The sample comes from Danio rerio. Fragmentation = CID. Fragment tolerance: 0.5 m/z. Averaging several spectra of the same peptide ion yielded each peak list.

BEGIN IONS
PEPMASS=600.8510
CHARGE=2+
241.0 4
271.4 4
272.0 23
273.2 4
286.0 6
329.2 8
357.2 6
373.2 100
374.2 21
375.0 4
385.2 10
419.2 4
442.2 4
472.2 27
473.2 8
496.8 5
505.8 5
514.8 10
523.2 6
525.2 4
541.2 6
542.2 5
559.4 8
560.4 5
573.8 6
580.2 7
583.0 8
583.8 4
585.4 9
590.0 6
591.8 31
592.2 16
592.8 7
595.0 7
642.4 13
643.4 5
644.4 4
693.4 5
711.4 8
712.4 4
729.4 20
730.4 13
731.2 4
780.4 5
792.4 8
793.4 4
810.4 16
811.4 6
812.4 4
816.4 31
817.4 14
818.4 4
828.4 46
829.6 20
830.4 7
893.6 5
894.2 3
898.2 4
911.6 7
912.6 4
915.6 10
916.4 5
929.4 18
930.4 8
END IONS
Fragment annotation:
| m/z | ion |
|---|---|
| 272.0 | y2 +PR |
| 373.2 | y3 +T |
| 585.4 | y5 +IV |
| 642.4 | y6 +G |
| 816.4 | y8 +SS |
| 915.6 | y9 +V |
| 514.8 | y10(2+) +L |
| 385.2 | b4 |
| 559.4 | b6 +SS |
| 828.4 | b9 +GIV |
| 929.4 | b10 +T |
| 810.4 | b9-H2O |
| 357.2 | a4 |
| 472.2 | b5 or y4 |
| 711.4 | b8-H2O or y7-H2O |
| 729.4 | y7 or b8 |
| 591.8 | precursor-H2O(2+) |
| 374.2 | y3+i |
| 643.4 | y6+i |
| 811.4 | b9-H2O+i |
| 817.4 | y8+i |
| 829.6 | b9+i |
| 916.4 | y9+i |
| 930.4 | b10+i |
Candidates:
1. TALVSSGIVTPR - firm
Mods: none
Formula: C52H93N15O17
Intensity explained: 67%
Bond coverage: 7 of 11